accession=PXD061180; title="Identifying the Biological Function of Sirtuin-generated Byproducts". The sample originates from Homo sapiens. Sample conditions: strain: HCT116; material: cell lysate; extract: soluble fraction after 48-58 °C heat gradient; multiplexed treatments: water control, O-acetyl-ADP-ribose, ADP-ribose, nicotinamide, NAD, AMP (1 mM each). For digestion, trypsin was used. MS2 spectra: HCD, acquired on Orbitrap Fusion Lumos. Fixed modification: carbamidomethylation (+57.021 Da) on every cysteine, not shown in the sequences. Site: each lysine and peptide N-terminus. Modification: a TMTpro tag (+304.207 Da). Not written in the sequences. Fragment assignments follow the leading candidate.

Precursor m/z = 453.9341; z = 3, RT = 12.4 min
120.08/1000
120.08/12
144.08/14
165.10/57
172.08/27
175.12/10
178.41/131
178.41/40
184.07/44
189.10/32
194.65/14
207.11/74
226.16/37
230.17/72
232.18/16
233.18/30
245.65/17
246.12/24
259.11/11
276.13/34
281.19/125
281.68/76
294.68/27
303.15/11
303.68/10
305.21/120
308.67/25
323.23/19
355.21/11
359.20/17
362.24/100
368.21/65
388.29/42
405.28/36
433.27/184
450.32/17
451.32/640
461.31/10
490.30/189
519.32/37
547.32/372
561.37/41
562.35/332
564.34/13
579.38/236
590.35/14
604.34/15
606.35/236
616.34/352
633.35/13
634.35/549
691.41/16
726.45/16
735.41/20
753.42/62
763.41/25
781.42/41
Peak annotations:
Imm-F 120.08
y1++ 226.16
int. FQ 276.13
y2-NH3++ 281.68
cleaved tag 305.21
y3-NH3++ 355.21
b1 362.24
a2 405.28
b2 433.27
y1 451.32
b3 490.30
a4 519.32
b4 547.32
y2-H2O 561.37
y2-NH3 562.35
y2 579.38
a5 606.35
b5-H2O 616.34
b5 634.35
y3 726.45
a6 753.42
b6-H2O 763.41
b6 781.42
Peptide: GAGGSFQK
Chance of being right: 0.99
PTMs: only the fixed ones
Calculated monoisotopic mass: 1358.7803 Da
Precursor error: +0.1 ppm
Cleavages seen: 7 of 7
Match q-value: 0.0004
Taxon: Homo sapiens
Precursor neutral mass: 1358.780 Da
Residues the ladder does not order: none